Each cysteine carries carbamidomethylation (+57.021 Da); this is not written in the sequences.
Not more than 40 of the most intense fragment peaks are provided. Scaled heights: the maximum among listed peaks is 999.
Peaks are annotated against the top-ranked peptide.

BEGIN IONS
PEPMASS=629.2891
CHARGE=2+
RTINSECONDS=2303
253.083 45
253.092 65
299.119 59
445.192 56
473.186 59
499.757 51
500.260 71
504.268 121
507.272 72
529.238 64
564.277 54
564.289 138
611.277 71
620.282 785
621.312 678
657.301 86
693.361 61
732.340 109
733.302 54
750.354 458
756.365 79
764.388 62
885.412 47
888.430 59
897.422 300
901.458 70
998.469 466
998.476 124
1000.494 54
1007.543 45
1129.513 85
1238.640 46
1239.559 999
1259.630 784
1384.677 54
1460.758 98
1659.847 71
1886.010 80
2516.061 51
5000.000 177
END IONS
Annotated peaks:
* 507.272 = y4
* 564.289 = y5
* 621.312 = y6
* 750.354 = y7
* 897.422 = y8
* 998.469 = y9
* 1129.513 = y10
* 732.340 = y7-H2O
* 733.302 = b7-H2O
* 620.282 = precursor-H2O(2+)
Best match: QMTFEGGFQGR - 99%
PTMs: none
Monoisotopic mass: 1256.5608 Da
Share of listed intensity explained: 46%
Backbone bonds with an ion: 7 of 10
Observed mass: 1256.564 Da
Stretches of unproven order: F8-R11

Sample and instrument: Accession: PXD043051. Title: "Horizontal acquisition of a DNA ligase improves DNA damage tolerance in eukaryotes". Source species: Adineta vaga. Experimental condition: material: whole animal soluble protein extract. For digestion, trypsin was used. Mass spectrometer used: timsTOF Pro.